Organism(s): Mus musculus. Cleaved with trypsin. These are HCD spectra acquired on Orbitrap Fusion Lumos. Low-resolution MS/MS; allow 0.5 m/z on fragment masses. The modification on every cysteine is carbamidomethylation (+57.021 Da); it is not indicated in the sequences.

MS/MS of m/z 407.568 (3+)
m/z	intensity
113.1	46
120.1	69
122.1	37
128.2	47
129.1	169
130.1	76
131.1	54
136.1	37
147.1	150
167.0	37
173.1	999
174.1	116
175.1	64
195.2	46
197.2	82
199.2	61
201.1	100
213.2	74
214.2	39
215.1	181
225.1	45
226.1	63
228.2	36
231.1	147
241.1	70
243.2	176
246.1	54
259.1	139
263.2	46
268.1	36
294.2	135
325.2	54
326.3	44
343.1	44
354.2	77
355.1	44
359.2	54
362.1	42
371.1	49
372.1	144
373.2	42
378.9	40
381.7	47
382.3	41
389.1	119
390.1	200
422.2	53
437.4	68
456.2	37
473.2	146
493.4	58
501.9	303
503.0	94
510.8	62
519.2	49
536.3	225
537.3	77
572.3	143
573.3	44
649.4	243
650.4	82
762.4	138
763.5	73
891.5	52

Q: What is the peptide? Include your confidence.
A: SLEELLNKFK
P(correct): 99%

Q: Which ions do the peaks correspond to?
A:
  173.1 a2
  501.9 y8-H2O++
  649.4 y5
  536.3 y4
  129.1 y1-H2O
  147.1 y1
  572.3 b5
  762.4 y6
  294.2 y2
  201.1 b2
  650.4 y5 isotope
  537.3 y4 isotope
  763.5 y6 isotope
  120.1 Imm-F
  510.8 y8++
  325.2 y5++
  422.2 y3
  891.5 y7
  381.7 y6++
  573.3 b5 isotope

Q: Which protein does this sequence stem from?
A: Exocyst complex component 2 (Exoc2, Q9D4H1), residues 895 to 904.

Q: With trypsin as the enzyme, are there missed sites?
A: 1: after K8.

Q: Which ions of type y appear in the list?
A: y1, y2, y3, y4, y5, y6, y7 and y8.

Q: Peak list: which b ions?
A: b2 and b5.